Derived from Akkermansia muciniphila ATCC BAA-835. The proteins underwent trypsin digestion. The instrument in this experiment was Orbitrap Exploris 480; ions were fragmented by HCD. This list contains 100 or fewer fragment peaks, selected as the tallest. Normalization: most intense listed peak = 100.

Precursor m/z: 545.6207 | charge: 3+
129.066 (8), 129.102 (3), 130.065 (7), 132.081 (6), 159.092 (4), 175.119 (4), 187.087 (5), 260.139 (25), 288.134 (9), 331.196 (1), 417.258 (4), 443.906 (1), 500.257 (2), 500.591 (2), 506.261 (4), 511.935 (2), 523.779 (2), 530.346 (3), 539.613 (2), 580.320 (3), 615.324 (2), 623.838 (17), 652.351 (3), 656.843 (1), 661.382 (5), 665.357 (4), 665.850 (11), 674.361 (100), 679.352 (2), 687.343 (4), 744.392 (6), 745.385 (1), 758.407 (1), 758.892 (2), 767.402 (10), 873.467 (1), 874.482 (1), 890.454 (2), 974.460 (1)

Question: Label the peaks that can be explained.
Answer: 159.092 [immonium W], 175.119 [y1], 260.139 [a2], 288.134 [b2], 331.196 [y5(2+)], 417.258 [y3], 511.935 [y12(3+)], 523.779 [y8(2+)], 530.346 [y4], 539.613 [precursor-18(3+)], 580.320 [y9(2+)], 615.324 [y10-17(2+)], 623.838 [y10(2+)], 661.382 [y5], 665.357 [y11-18(2+)], 665.850 [y11-17(2+)], 674.361 [y11(2+)], 758.407 [y6-18], 758.892 [y12-17(2+)], 767.402 [y12(2+)], 890.454 [y7], 974.460 [b8]

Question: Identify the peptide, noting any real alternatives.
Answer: TWTSLRNDMIKNR (99%)